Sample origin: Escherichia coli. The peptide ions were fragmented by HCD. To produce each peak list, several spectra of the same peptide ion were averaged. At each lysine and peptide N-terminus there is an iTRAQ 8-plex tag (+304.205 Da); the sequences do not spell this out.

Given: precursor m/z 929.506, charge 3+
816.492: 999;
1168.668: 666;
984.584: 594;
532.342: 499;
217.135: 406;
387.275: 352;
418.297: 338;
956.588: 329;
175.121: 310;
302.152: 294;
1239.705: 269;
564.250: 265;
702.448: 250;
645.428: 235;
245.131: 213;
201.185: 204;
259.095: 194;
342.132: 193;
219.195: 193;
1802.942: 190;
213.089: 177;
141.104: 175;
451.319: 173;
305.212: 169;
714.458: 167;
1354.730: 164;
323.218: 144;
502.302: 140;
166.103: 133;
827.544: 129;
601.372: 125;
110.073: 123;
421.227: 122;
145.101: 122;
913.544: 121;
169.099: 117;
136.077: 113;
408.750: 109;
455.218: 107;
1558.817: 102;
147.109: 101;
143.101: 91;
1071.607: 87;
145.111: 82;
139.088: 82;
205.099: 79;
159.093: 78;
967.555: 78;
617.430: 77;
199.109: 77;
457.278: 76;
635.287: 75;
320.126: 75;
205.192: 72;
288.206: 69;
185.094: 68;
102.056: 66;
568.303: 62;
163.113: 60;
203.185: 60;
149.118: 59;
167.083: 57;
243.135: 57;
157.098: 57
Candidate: LNIGNPAPFGFDAPDEILVDVIR
Estimated probability: 99%
Modifications: only the fixed ones; Calculated mass: 2785.4957 Da; Explained intensity: 77%; Bonds covered: 20 of 22; Species: Escherichia coli
Matched peaks:
- y1 +R, 175.121
- y2 +I, 288.206
- y3 +V, 387.275
- y4 +D, 502.302
- y5 +V, 601.372
- y6 +L, 714.458
- y7 +I, 827.544
- y8 +E, 956.588
- y9 +D, 1071.607
- y10 +P, 1168.668
- y11 +A, 1239.705
- y12 +D, 1354.730
- y14 +GF, 1558.817
- y16 +PF, 1802.942
- b1 +L, 418.297
- b2 +N, 532.342
- b3 +I, 645.428
- b4 +G, 702.448
- b5 +N, 816.492
- b6 +P, 913.544
- b7 +A, 984.584
- b7-NH3, 967.555
- a3, 617.430
- internal-PA-CO, 141.104
- internal-PA, 169.099
- internal-PD-CO, 185.094
- internal-FG, 205.099
- internal-PD, 213.089
- internal-PF-CO, 217.135
- internal-EI, 243.135
- internal-PF, 245.131
- internal-PFG, 302.152
- internal-GFD, 320.126
- internal-PDE, 342.132
- internal-PDEI, 455.218
- internal-PFGFD, 564.250
- internal-PDEIL, 568.303
- internal-PFGFDA, 635.287
- immonium E, 102.056
- tag ion, 305.212